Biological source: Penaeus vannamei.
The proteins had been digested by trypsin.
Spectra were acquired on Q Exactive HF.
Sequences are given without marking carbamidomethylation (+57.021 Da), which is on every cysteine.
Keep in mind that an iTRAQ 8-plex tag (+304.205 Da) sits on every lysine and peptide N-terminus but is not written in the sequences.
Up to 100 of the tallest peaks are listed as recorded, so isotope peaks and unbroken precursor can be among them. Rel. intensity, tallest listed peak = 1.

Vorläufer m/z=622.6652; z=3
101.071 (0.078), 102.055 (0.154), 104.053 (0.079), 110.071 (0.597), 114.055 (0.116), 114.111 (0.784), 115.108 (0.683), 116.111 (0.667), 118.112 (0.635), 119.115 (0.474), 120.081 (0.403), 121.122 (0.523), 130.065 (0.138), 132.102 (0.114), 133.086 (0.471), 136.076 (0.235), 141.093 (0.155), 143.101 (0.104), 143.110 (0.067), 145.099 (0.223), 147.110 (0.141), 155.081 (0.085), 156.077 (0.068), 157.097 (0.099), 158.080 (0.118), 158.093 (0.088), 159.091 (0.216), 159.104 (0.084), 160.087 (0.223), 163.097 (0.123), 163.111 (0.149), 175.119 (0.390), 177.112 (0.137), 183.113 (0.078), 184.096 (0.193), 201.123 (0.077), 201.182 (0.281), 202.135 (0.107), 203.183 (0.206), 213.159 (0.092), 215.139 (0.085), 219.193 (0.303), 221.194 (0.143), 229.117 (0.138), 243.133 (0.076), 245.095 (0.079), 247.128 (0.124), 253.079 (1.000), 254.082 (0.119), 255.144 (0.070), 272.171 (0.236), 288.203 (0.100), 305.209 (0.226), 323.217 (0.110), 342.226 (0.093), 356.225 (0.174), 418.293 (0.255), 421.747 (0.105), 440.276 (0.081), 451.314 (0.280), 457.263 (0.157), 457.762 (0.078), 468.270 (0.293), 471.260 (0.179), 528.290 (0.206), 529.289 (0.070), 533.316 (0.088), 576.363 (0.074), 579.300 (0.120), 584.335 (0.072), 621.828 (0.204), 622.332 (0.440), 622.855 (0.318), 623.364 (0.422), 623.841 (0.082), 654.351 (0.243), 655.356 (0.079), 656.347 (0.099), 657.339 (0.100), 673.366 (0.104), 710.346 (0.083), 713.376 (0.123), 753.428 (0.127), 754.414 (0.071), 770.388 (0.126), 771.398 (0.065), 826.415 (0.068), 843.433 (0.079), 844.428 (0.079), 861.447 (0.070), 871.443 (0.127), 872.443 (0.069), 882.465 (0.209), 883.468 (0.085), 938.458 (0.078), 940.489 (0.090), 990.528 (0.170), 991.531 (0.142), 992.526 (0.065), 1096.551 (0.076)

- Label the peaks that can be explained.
  175.119 = y1 +R, 272.171 = y2 +P, 471.260 = y4 +AQ, 528.290 = y5 +G, 656.347 = y6 +Q, 770.388 = y7 +N, 871.443 = y8 +T, 468.270 = b1 +Y, 654.351 = b2 +W, 753.428 = b3 +V, 882.465 = b4 +E, 158.093 = y1-NH3, 255.144 = y2-NH3, 1096.551 = y10-NH3, 440.276 = a1, 101.071 = immonium Q, 102.055 = immonium E, 136.076 = immonium Y, 159.091 = immonium W, 114.111 = reporter ion, 115.108 = reporter ion, 116.111 = reporter ion, 118.112 = reporter ion, 119.115 = reporter ion, 121.122 = reporter ion, 529.289 = y5 isotope, 655.356 = b2 isotope, 771.398 = y7 isotope, 872.443 = y8 isotope, 883.468 = b4 isotope

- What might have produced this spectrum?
  YWVELTNQGAQPR - very high